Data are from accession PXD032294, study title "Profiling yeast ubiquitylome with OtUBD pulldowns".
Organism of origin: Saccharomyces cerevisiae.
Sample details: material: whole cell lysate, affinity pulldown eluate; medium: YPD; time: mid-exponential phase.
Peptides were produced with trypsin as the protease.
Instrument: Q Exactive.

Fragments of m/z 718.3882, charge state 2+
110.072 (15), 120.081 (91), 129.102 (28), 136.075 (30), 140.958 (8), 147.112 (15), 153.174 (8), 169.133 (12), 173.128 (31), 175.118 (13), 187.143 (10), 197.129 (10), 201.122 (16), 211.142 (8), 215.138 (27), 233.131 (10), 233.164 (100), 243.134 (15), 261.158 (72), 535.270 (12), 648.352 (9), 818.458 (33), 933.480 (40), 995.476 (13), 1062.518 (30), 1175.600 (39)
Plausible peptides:
1. FILEN[Deamidated]GILDSVSK | 99%
PTMs: deamidation on N5
Chemical formula: C65H106N14O22
Theoretical neutral mass: 1434.7606 Da
Error: +0.9 ppm
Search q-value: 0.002
Source protein: Serine/threonine-protein phosphatase 4 regulatory subunit 3 (PSY2, P40164)
Position in protein: 632-644
Annotation: 233.164 a2, 120.081 immonium F, 261.158 b2, 933.480 y9, 1175.600 y11, 818.458 y8, 1062.518 y10, 129.102 y1-H2O, 215.138 internal LE-CO, 147.112 y1, 243.134 internal LE, 535.270 y5, 648.352 y6